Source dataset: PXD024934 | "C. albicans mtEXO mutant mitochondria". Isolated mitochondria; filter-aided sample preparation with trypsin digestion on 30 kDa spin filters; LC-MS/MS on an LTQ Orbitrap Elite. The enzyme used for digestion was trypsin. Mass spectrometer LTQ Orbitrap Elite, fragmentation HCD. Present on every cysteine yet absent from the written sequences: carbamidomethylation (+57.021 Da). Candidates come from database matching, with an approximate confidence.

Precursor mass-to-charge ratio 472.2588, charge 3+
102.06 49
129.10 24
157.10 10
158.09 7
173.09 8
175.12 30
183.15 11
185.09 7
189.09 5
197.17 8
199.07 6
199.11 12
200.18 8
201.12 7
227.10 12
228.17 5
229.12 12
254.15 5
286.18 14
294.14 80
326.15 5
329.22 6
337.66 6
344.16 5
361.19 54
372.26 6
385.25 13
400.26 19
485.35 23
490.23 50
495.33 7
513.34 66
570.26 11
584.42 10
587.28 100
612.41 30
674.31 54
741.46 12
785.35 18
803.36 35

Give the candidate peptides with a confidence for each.
KVTAIVESPEGER 99%

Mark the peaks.
imm. E 102.06
int. SP-CO 157.10
y(1)-NH3 158.09
int. TA 173.09
y(1) 175.12
int. SP 185.09
int. PE-CO 199.11
a(2) 200.18
int. VT 201.12
int. PE 227.10
b(2) 228.17
int. VE 229.12
int. TAI 286.18
y(5)++ 294.14
b(3) 329.22
y(6)++ 337.66
y(3)-NH3 344.16
y(3) 361.19
a(4) 372.26
int. VTAI 385.25
b(4) 400.26
a(5) 485.35
y(4) 490.23
b(5)-H2O 495.33
b(5) 513.34
y(5)-NH3 570.26
a(6) 584.42
y(5) 587.28
b(6) 612.41
y(6) 674.31
b(7) 741.46
y(7)-H2O 785.35
y(7) 803.36

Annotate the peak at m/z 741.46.
The signal at m/z 741.46 is annotated b(7): the first 7 residues (KVTAIVE), charge 1+.